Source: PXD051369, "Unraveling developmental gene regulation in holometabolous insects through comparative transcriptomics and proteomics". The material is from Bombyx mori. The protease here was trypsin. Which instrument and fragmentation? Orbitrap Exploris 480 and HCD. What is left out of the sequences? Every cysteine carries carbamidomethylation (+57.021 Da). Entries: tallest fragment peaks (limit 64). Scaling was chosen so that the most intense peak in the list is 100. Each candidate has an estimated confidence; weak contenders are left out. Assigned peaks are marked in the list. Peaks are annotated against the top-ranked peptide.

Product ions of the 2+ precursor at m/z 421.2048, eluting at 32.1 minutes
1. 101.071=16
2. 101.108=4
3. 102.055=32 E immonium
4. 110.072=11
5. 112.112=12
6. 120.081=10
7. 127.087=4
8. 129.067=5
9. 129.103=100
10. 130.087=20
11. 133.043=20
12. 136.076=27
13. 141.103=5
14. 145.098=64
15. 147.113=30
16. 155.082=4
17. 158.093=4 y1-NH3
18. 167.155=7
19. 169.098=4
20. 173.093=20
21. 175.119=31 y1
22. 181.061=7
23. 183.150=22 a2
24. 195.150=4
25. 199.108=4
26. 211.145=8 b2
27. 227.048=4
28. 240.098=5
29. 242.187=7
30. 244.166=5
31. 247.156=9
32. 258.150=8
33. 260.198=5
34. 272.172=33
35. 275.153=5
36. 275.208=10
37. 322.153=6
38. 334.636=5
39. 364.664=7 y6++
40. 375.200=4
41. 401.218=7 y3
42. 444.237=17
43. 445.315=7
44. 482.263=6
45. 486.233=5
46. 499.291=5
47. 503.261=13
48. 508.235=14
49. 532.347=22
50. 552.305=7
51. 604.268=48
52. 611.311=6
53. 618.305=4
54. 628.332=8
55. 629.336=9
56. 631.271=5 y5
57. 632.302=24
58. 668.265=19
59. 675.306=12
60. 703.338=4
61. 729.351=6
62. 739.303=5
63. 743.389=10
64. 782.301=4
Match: LPDDPER - strong
Chemical formula: C35H56N10O14
Mass error: -3.2 ppm
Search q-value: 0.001
Stretches of unproven order: P5-E6